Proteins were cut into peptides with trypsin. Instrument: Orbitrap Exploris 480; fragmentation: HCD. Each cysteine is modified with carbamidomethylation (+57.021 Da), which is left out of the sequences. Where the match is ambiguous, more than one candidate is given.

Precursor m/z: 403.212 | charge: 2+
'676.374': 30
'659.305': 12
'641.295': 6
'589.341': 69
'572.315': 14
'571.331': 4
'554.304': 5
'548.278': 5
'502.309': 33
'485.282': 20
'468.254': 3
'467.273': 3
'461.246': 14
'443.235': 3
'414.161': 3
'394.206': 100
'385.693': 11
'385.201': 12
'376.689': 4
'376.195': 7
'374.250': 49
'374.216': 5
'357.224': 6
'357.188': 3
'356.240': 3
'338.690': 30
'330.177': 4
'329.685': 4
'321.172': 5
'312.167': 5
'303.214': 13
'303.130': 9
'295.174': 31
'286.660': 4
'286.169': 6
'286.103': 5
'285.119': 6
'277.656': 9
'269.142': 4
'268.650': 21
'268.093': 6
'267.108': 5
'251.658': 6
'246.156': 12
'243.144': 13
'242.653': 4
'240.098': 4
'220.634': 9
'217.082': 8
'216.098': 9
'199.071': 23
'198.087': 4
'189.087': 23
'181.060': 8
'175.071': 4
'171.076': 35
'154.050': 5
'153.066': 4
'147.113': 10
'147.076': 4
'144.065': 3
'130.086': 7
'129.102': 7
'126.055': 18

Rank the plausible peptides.
ESSQARK
Conf.: almost certain

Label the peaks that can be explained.
- 129.102: y1-H2O+
- 130.086: y1-NH3+
- 147.076: int. SS-CO
- 147.113: y1+
- 175.071: int. SS
- 189.087: a2+
- 198.087: int. SQ-H2O
- 199.071: b2-H2O+
- 216.098: int. SQ
- 217.082: b2+
- 243.144: y4-NH3++
- 251.658: y4++
- 285.119: int. SSQ-H2O
- 286.103: b3-H2O+
- 286.169: y5-H2O++
- 286.660: y5-NH3++
- 295.174: y5++
- 303.130: int. SSQ
- 303.214: y2+
- 329.685: y6-H2O++
- 330.177: y6-NH3++
- 338.690: y6++
- 356.240: y3-H2O+
- 357.224: y3-NH3+
- 374.250: y3+
- 394.206: parent-H2O++
- 414.161: b4-H2O+
- 443.235: int. SQAR
- 485.282: y4-NH3+
- 502.309: y4+
- 571.331: y5-H2O+
- 572.315: y5-NH3+
- 589.341: y5+
- 641.295: b6-H2O+
- 659.305: b6+
- 676.374: y6+

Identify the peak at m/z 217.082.
Assignment for m/z 217.082: b2+, i.e. the first 2 residues (ES), charge 1+.

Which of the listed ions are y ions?
y1, y2, y3, y4, y5 and y6.

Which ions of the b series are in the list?
b2 and b6.